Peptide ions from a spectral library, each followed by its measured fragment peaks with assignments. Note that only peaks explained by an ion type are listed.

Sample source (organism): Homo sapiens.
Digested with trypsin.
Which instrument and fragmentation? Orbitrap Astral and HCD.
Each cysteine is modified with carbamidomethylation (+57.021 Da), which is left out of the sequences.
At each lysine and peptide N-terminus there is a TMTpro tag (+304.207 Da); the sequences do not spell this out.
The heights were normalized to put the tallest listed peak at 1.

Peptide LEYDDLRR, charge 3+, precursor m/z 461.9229
112.087 [0.18][imm(R-NH3)] 136.075 [0.38][imm(Y)] 158.094 [0.09][y1-NH3+] 175.118 [0.50][y1+] 214.141 [0.24][y3-NH3++]
222.655 [1.00][y3++] 280.169 [0.32][y4++] 305.214 [0.10][intact tag] 337.681 [0.07][y5++] 418.303 [0.15][b1+]
419.217 [0.07][y6++] 444.306 [0.24][y3+] 547.341 [0.16][b2+] 559.330 [0.13][y4+] 657.339 [0.10][y5-NH3+]
674.353 [0.13][y5+] 710.399 [0.11][b3+] 837.422 [0.06][y6+] 940.460 [0.09][b5+] 948.452 [0.09][y7-H2O+]
949.443 [0.06][y7-NH3+]
Confidence: secure

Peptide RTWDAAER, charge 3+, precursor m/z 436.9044
112.087 [0.17][imm(R-NH3)] 158.092 [0.15][y1-NH3+] 159.091 [0.30][imm(W)] 175.119 [0.82][y1+] 231.161 [0.09][b1++]
287.135 [0.08][y2-NH3+] 304.160 [0.07][y2+] 305.214 [0.05][intact tag] 358.173 [0.07][y3-NH3+] 375.198 [0.12][y3+]
430.900 [0.07][prec-H2O+++] 432.237 [0.50][b4++] 446.235 [1.00][y4+] 467.756 [0.20][b5++] 503.274 [0.19][b6++]
543.255 [0.07][y5-H2O+] 545.337 [0.21][b2-NH3+] 561.262 [0.29][y5+] 567.792 [0.20][b7++] 747.342 [0.26][y6+]
846.444 [0.05][b4-NH3+] 848.388 [0.31][y7+]
Confidence: secure

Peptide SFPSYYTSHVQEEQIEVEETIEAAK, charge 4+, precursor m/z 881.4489
110.071 [0.12][imm(H)] 136.075 [0.12][imm(Y)] 259.093 [0.23][int. EE] 305.214 [0.12][intact tag] 358.159 [0.11][int. EVE]
451.320 [0.68][y1+] 522.355 [0.90][y2+] 539.316 [0.30][b2+] 678.828 [0.17][b9-H2O++] 687.835 [0.42][b9++]
722.434 [0.51][y4+] 728.365 [0.25][b10-H2O++] 737.365 [0.35][b10++] 801.396 [0.31][b11++] 835.513 [0.19][y5+]
865.917 [0.42][b12++] 930.435 [0.99][b13++] 994.477 [1.00][b14++] 1051.005 [0.17][b15++] 1115.531 [0.82][b16++]
1165.064 [0.15][b17++] 1335.648 [0.16][b20-H2O++]
Confidence: secure

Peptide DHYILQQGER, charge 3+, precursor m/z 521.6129
110.071 [0.28][imm(H)] 112.088 [0.03][imm(R-NH3)] 136.075 [1.00][imm(Y)] 158.092 [0.07][y1-NH3+] 175.118 [0.23][y1+]
242.149 [0.04][int. LQ] 279.153 [0.50][b2++] 300.148 [0.03][y5-H2O++] 304.161 [0.03][y2+] 305.215 [0.05][intact tag]
360.685 [0.25][b3++] 417.225 [0.11][b4++] 420.241 [0.44][b1+] 471.228 [0.03][y4-H2O+] 472.214 [0.08][y4-NH3+]
489.241 [0.10][y4+] 529.301 [0.10][a2+] 539.288 [0.04][b2-H2O+] 557.299 [0.89][b2+] 599.287 [0.05][y5-H2O+]
600.269 [0.15][y5-NH3+] 617.298 [0.27][y5+] 713.356 [0.05][y6-NH3+] 720.366 [0.14][b3+] 730.381 [0.49][y6+]
826.436 [0.02][y7-NH3+] 843.467 [0.28][y7+] 946.529 [0.03][b5+] 1006.532 [0.07][y8+]
Confidence: secure

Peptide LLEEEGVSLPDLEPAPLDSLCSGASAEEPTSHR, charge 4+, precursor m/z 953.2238
169.097 [0.27][int. PA] 175.119 [0.22][y1+] 213.086 [0.60][int. PD] 241.081 [0.18][int. EE-H2O] 259.093 [0.22][int. EE]
305.214 [0.22][intact tag] 312.179 [0.15][y2+] 326.170 [0.78][int. LPD] 390.302 [0.14][a1+] 395.193 [0.14][int. EPAP]
399.211 [0.22][y3+] 413.205 [0.35][int. SLPD] 418.297 [0.16][b1+] 455.210 [0.34][y8-NH3++] 494.258 [0.30][int. PAPLD]
531.379 [0.41][b2+] 597.312 [0.71][y5+] 623.303 [0.15][int. PDLEPA] 660.424 [1.00][b3+] 771.455 [0.18][b4-H2O+]
789.461 [0.54][b4+] 918.507 [0.75][b5+] 957.428 [0.35][y18++] 975.531 [0.80][b6+] 1013.474 [0.22][y9+]
1041.487 [0.59][y20++] 1046.601 [0.18][a7+] 1074.602 [0.23][b7+] 1141.520 [0.30][y11+] 1143.620 [0.47][b8-H2O+]
1228.547 [0.14][y12+] 1229.550 [0.15][y12+ iso1] 1256.708 [0.20][b9-H2O+] 1388.590 [0.50][y13+] 1588.713 [0.18][y15+]
Confidence: secure